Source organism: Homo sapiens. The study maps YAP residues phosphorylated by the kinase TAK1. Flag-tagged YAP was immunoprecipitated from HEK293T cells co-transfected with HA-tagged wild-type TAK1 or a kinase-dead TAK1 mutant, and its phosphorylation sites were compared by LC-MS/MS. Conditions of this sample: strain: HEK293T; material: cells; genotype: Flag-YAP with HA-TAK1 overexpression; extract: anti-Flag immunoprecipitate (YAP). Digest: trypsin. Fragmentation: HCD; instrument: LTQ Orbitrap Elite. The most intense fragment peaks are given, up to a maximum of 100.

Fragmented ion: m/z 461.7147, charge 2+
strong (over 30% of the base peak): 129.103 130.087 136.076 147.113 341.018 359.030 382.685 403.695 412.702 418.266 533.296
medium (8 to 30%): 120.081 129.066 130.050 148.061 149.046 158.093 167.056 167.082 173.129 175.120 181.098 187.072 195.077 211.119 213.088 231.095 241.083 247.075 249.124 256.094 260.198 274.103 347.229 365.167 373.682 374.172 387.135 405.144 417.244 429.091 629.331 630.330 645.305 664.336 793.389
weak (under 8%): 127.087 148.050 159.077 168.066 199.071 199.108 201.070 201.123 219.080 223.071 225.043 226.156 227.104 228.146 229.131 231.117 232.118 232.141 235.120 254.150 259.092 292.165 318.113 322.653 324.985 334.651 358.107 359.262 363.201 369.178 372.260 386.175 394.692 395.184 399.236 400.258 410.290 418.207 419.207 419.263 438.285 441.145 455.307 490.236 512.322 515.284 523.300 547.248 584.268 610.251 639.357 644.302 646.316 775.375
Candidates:
- EEMDASIK - secure, 99%
Chemical formula: C37H63N9O16S
Precursor mass error: +3.8 ppm
Cleavages seen: 7 of 7
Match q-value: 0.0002
From protein: Spermatogenesis-associated serine-rich protein 2 (SPATS2, Q86XZ4)
Organism: Homo sapiens
Stretches of unproven order: none
Peak labels: {"129.103": "y1-18", "130.087": "y1-17", "147.113": "y1", "201.123": "y4-17^2+", "231.095": "a2", "241.083": "b2-18", "256.094": "int. DAS-18", "259.092": "b2", "260.198": "y2", "274.103": "int. DAS", "318.113": "int. MDA", "347.229": "y3", "400.258": "y4-18", "405.144": "int. MDAS", "418.266": "y4", "515.284": "y5-18", "533.296": "y5", "646.316": "y6-18", "664.336": "y6", "775.375": "y7-18", "793.389": "y7"}